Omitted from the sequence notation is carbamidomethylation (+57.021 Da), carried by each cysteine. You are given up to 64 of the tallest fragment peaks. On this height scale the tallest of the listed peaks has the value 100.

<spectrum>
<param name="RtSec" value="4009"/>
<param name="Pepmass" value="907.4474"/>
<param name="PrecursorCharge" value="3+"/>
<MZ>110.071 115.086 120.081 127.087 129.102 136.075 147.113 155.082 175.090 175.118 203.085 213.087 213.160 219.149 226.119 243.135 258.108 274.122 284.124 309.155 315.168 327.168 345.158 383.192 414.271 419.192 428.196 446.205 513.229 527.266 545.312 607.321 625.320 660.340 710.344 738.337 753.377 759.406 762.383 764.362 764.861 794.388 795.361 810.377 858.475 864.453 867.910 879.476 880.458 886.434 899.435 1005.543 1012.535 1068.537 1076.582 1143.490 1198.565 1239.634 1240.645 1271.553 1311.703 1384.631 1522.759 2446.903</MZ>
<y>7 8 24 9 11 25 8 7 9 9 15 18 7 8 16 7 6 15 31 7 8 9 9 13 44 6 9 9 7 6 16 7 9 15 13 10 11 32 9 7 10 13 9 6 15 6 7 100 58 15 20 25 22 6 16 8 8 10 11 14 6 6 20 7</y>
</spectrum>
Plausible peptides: {"AMAATPADVIEQPDAYAFVVDMPGIK": "confident"}
Mods: none
Chemical formula: C122H190N28O38S2
Theoretical neutral mass: 2719.3237 Da
Precursor error: -1.2 ppm
Cleavages seen: 14 of 25
Taxon: Brassica napus
Observed mass: 2719.320 Da
Residues whose order the peaks leave open: A1-M2, P6-Q12, P13-A15, P23-I25
Peaks accounted for: 120.08 = imm. F, 129.10 = y1-H2O, 136.08 = imm. Y, 147.11 = y1, 175.09 = a2, 203.09 = b2, 274.12 = b3, 284.12 = internal PAD, 345.16 = b4, 383.19 = internal PADV, 414.27 = y4, 428.20 = b5-H2O, 446.21 = b5, 545.31 = y5, 625.32 = internal PADVIE, 660.34 = y6, 753.38 = y14-NH3++, 759.41 = y7, 810.38 = b9-H2O, 858.48 = y8, 1005.54 = y9, 1076.58 = y10, 1239.63 = y11, 1240.65 = y11 M+1, 1522.76 = y14

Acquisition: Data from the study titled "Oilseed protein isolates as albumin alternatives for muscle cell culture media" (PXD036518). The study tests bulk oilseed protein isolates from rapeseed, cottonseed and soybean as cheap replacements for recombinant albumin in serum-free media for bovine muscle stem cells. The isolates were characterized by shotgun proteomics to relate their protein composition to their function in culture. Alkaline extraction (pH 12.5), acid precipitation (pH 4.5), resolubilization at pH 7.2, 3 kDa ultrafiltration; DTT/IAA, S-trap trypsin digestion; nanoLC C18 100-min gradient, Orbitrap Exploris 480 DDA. Experimental condition: organism: Brassica napus; material: rapeseed protein isolate; extract: alkaline extraction, acid precipitation, soluble at pH 7.2, ultrafiltration 3 kDa. The proteins were cleaved with trypsin. Fragmentation: HCD; instrument: Orbitrap Exploris 480.